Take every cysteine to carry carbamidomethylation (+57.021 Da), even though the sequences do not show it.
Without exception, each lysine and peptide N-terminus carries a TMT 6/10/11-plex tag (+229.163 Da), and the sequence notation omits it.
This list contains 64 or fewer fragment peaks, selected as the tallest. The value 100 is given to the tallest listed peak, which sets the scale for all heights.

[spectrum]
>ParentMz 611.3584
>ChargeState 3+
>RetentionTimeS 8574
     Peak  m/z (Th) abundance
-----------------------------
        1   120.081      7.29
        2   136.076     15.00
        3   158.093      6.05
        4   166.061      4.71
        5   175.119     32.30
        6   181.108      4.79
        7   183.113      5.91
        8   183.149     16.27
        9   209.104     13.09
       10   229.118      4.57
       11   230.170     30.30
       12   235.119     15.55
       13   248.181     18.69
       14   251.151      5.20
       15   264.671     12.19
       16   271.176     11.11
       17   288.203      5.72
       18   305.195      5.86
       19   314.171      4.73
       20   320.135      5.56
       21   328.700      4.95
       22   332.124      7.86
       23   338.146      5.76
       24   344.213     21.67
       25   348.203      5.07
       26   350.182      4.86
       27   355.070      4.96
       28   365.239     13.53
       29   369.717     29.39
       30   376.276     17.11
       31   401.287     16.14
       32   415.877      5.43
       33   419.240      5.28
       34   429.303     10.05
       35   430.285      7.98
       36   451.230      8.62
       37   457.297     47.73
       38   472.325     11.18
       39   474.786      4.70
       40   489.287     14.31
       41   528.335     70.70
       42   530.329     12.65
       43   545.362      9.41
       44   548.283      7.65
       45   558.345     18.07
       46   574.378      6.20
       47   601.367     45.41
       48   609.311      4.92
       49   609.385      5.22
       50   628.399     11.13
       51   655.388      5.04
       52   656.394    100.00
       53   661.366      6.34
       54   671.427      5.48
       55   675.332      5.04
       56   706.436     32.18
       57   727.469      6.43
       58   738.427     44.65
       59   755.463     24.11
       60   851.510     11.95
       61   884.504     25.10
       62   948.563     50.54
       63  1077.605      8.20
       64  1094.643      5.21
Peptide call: NLAQVEPLHAEILR (0.99)
Modified residues: only the fixed ones | Chemical formula: C79[13C]4H139N22[15N]O23 | Theoretical neutral mass: 1831.0519 Da | Explained intensity: 71% | Backbone bonds with an ion: 13 of 13 | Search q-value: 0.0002 | From protein: ABC-type organic anion transporter ABCA8 (ABCA8, O94911) | Protein positions: 1521-1534 | Organism: Homo sapiens | Precursor neutral mass: 1831.053 Da
Fragment assignments: y1 +R (175.119), y2 +L (288.203), y3 +I (401.287), y4 +E (530.329), y5 +A (601.367), y6 +H (738.427), y6 2+ (369.717), y7 +L (851.510), y8 +P (948.563), y8 2+ (474.786), y9 +E (1077.605), b1 +N (344.213), b2 +L (457.297), b3 +A (528.335), b4 +Q (656.394), b5 +V (755.463), b6 +E (884.504), b8 +PL (1094.643), y1-NH3 (158.093), y2-NH3 (271.176), a2 (429.303), a4 (628.399), a5 (727.469), internal HA-CO (181.108), internal HA (209.104), internal VE (229.118), internal LH (251.151), internal AEI (314.171), internal HAE-H2O (320.135), internal HAE (338.146), internal PLH (348.203), internal PLHA (419.240), internal LHAE (451.230), internal PLHAE (548.283), internal PLHAEI (661.366), intact tag (230.170)

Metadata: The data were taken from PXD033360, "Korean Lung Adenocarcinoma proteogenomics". Sampled organism(s): Homo sapiens. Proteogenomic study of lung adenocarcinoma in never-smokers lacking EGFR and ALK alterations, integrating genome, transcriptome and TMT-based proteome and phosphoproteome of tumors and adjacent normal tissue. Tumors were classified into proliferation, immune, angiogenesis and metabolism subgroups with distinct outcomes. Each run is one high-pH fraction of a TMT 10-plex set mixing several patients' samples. The sample: material: lung tissue; clinical group: never-smoker lung adenocarcinoma without EGFR or ALK alteration; extract: tryptic peptides, high-pH reversed-phase fraction, global proteome; fraction: 17. Peptides were produced with trypsin as the protease. Acquired on Q Exactive with HCD.